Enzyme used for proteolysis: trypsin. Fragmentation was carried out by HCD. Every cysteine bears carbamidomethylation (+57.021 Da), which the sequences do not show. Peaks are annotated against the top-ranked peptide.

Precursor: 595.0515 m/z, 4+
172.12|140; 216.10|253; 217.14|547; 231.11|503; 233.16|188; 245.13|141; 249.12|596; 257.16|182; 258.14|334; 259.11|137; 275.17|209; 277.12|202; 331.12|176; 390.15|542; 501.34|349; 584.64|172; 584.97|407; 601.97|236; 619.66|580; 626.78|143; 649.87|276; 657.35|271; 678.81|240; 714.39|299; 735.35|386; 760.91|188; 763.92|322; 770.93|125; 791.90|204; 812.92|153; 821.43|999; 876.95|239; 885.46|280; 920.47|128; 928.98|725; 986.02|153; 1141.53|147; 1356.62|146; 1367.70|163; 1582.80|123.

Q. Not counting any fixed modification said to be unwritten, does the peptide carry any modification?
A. Nope.

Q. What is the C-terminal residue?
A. The residue is lysine (K).

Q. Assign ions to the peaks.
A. 275.17 is y2 | 501.34 is y4 | 649.87 is y10²⁺ | 714.39 is y11²⁺ | 763.92 is y12²⁺ | 821.43 is y13²⁺ | 885.46 is y14²⁺ | 928.98 is y15²⁺ | 619.66 is y15³⁺ | 657.35 is y16³⁺ | 277.12 is b2 | 257.16 is y2-H2O | 258.14 is y2-NH3 | 812.92 is y13-NH3²⁺ | 876.95 is y14-NH3²⁺ | 920.47 is y15-NH3²⁺ | 259.11 is b2-H2O | 390.15 is b3-H2O | 249.12 is a2 | 216.10 is int SQ | 217.14 is int ML-CO | 245.13 is int ML | 331.12 is int SQD

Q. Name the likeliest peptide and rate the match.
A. EFMLSQDVEHERLFDLIQK 99%

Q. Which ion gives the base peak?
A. m/z 821.43 = y13²⁺; the last 13 residues (DVEHERLFDLIQK), charge 2+.